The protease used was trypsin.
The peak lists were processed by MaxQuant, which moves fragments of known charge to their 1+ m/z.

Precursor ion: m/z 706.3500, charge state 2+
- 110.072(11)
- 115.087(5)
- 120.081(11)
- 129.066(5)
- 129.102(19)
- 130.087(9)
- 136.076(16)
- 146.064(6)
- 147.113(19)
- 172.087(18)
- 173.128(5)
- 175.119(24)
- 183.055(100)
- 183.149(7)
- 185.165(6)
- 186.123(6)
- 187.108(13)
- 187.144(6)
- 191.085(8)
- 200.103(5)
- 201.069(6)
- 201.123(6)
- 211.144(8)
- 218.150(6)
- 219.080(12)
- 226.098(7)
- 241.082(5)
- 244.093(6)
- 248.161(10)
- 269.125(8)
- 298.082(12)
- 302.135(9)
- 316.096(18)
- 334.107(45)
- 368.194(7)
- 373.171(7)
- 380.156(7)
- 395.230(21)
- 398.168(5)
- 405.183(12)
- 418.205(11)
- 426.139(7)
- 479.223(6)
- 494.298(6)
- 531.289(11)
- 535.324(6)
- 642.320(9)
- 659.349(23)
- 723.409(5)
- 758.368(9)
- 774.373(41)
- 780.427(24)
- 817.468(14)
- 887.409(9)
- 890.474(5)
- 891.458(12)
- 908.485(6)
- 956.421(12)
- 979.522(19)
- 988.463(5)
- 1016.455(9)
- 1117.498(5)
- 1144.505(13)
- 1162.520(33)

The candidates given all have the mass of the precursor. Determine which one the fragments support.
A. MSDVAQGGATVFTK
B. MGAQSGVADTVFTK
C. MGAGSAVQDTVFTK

A, sequence MSDVAQGGATVFTK.

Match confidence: almost certain
Explained peaks: {"120.081": "immonium F", "129.102": "y1-H2O", "130.087": "y1-NH3", "147.113": "y1", "191.085": "a2", "201.069": "b2-H2O", "219.080": "b2", "248.161": "y2", "302.135": "internal-SDV", "316.096": "b3-H2O", "334.107": "b3", "373.171": "internal-SDVA", "395.230": "y3", "494.298": "y4", "531.289": "y11-NH3 2+", "723.409": "y7", "780.427": "y8", "890.474": "y9-H2O", "891.458": "y9-NH3", "908.485": "y9", "979.522": "y10"}